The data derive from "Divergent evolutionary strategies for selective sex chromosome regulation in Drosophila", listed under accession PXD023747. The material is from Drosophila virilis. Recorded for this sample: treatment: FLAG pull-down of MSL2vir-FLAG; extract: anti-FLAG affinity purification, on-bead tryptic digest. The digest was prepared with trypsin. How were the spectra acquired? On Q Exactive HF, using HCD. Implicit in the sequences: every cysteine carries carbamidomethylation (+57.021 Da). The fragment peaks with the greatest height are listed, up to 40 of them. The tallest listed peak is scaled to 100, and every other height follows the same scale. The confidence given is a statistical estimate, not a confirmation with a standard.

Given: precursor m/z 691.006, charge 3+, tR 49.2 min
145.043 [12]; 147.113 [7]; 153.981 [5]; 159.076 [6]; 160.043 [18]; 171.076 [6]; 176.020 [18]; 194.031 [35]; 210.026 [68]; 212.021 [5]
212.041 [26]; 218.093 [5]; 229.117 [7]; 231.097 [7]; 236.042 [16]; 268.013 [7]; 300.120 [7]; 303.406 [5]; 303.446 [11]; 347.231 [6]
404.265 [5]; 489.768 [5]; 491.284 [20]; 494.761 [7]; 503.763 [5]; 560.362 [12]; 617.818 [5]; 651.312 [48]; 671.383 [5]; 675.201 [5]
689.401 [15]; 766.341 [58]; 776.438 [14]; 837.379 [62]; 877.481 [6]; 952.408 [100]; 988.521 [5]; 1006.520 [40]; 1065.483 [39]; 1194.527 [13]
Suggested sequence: KFKGVESTELDADCGSSIK
Assignment confidence: high
Calculated monoisotopic mass: 2069.9939 Da
Matched intensity: 65%
Bond coverage: 13 of 18
Residues the ladder does not order: K1-K3, G4-V5, G15-S16, S17-I18
Assignments:
ion	m/z
y(9)	952.408
y(8)	837.379
y(7)	766.341
y(6)	651.312
b(9)	1006.520
y(10)	1065.483
y(5)	491.284
b(6)	689.401
b(7)	776.438
y(11)	1194.527
b(5)	560.362
b(9)-H2O²⁺	494.761
y(1)	147.113
internal-VE	229.117
internal-TE	231.097
b(8)	877.481
y(3)	347.231
b(9)²⁺	503.763
b(9)-H2O	988.521
b(3)	404.265
b(6)-H2O	671.383
b(11)²⁺	617.818